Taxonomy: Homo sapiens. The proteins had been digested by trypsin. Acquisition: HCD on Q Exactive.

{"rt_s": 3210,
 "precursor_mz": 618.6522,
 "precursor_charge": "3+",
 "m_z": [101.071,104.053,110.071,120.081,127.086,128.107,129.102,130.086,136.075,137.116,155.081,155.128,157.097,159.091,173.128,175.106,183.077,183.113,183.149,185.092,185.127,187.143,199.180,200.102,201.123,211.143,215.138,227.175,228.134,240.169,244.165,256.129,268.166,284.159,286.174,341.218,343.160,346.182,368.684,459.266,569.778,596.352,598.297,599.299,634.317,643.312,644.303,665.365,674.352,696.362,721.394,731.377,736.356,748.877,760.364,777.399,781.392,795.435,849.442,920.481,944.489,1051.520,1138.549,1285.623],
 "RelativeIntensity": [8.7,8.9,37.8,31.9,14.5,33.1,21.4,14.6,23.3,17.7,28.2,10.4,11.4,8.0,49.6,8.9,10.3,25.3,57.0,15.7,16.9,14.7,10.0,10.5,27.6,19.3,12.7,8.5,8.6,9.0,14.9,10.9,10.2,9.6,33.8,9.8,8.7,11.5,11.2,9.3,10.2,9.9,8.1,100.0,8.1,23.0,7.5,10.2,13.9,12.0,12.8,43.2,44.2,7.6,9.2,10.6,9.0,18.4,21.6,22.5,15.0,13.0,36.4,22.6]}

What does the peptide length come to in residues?
The peptide has 17 residues.

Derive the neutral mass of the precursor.
Applying (m/z − 1.00728) × 3 yields 1852.935 Da.

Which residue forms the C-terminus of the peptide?
Arginine, symbol R.

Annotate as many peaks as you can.
m/z 185.127: y1 +R(+10.01)
m/z 286.174: y2 +T
m/z 599.299: y5 +PSE
m/z 736.356: y6 +H
m/z 368.684: y6²⁺
m/z 849.442: y7 +L
m/z 920.481: y8 +A
m/z 1051.520: y9 +M
m/z 1138.549: y10 +S
m/z 569.778: y10²⁺
m/z 1285.623: y11 +F
m/z 643.312: y11²⁺
m/z 201.123: b2 +VT
m/z 268.166: y2-H2O
m/z 183.113: b2-H2O
m/z 284.159: b3-H2O
m/z 173.128: a2
m/z 127.086: int GP-CO
m/z 155.081: int GP
m/z 157.097: int PS-CO
m/z 183.149: int PI-CO
m/z 185.092: int PS
m/z 211.143: int PI
m/z 256.129: int TGP
m/z 104.053: Imm-M
m/z 110.071: Imm-H
m/z 120.081: Imm-F

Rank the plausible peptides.
VTTGPIFSMALHPSETR(+10.01) (confident, 99%)

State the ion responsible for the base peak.
The ion y5 gives the peak at m/z 599.299; it corresponds to the last 5 residues (PSETR), charge 1+.